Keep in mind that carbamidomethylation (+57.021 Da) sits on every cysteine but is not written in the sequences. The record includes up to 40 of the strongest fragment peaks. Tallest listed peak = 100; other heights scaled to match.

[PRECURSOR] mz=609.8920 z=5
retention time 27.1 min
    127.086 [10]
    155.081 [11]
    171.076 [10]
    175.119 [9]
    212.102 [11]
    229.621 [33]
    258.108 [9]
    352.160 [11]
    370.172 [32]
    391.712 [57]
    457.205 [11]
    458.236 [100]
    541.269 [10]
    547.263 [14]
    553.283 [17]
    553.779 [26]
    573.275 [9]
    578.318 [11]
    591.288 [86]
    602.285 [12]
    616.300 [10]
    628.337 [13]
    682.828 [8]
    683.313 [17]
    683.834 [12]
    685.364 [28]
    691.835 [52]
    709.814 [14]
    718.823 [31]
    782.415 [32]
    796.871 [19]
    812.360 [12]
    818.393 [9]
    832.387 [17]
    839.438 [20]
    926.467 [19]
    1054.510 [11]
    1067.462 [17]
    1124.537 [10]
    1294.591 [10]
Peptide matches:
1. GPSGAP(ox)GPDGNKGEAGAVGAP(ox)GSAGASGPGGLPGER (very low)
Fragment matches:
- 175.119: y1 +R
- 458.236: y4 +PGE
- 229.621: y4^2
- 628.337: y6 +GL
- 685.364: y7 +G
- 782.415: y8 +P
- 391.712: y8^2
- 839.438: y9 +G
- 926.467: y10 +S
- 691.835: y16^2
- 155.081: b2 +GP
- 370.172: b5 +SGA
- 718.823: b17^2
- 796.871: b19^2 +VG
- 832.387: b20^2 +A
- 1294.591: b32^2
- 682.828: y16-H2O^2
- 352.160: b5-H2O
- 709.814: b17-H2O^2
- 127.086: a2
- 171.076: P(ox)G internal
- 212.102: GPG internal
- 258.108: GEA internal
- 457.205: P(ox)GSAGA internal

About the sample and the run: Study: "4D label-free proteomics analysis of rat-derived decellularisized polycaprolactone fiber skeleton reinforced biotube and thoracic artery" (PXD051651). The sample was prepared from Rattus norvegicus. The protease used was trypsin. MS/MS on Orbitrap Fusion, fragmentation by HCD.